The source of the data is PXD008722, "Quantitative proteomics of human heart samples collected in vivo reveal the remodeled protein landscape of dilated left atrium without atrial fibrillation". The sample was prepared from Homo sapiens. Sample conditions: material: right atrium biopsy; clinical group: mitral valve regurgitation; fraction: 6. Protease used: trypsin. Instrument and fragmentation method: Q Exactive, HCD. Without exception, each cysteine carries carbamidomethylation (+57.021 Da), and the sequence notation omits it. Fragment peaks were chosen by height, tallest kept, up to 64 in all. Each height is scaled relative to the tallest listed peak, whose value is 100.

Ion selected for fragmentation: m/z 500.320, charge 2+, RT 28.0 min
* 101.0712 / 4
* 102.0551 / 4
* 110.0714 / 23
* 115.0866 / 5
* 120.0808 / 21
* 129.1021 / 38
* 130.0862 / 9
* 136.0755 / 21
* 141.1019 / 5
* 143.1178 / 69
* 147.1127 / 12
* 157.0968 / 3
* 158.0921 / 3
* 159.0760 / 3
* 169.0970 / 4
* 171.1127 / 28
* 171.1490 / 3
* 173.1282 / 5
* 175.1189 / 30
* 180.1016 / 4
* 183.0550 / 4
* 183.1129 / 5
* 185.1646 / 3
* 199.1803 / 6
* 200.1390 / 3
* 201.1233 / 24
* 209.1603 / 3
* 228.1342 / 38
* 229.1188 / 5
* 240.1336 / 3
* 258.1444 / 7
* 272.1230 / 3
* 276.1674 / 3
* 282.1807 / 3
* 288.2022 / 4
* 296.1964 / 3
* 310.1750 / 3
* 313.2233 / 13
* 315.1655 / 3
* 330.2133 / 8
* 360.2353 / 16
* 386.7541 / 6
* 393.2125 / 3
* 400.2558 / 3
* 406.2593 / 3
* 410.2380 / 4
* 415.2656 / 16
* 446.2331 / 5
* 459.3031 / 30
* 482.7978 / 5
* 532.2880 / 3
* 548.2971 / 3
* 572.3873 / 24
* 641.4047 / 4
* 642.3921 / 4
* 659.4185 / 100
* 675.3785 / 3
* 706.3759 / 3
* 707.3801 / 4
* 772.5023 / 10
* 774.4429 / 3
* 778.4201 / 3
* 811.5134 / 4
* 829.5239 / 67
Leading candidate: GLGLSIVGKR (99%)
Mods: none
Formula: C44H82N14O12
Measured neutral mass: 998.625 Da
Order not shown by the fragments: G1-L2, G8-K9
Marked peaks: 175.1189 (y1) | 360.2353 (y3) | 459.3031 (y4) | 572.3873 (y5) | 659.4185 (y6) | 330.2133 (y6++) | 772.5023 (y7) | 386.7541 (y7++) | 829.5239 (y8) | 415.2656 (y8++) | 171.1127 (b2) | 228.1342 (b3) | 158.0921 (y1-NH3) | 641.4047 (y6-H2O) | 642.3921 (y6-NH3) | 811.5134 (y8-H2O) | 406.2593 (y8-H2O++) | 410.2380 (b5-H2O) | 143.1178 (a2) | 200.1390 (a3) | 129.1021 (int VG-CO) | 157.0968 (int VG) | 173.1282 (int LS-CO) | 183.1129 (int LS-H2O) | 201.1233 (int LS) | 240.1336 (int GLS-H2O) | 258.1444 (int GLS)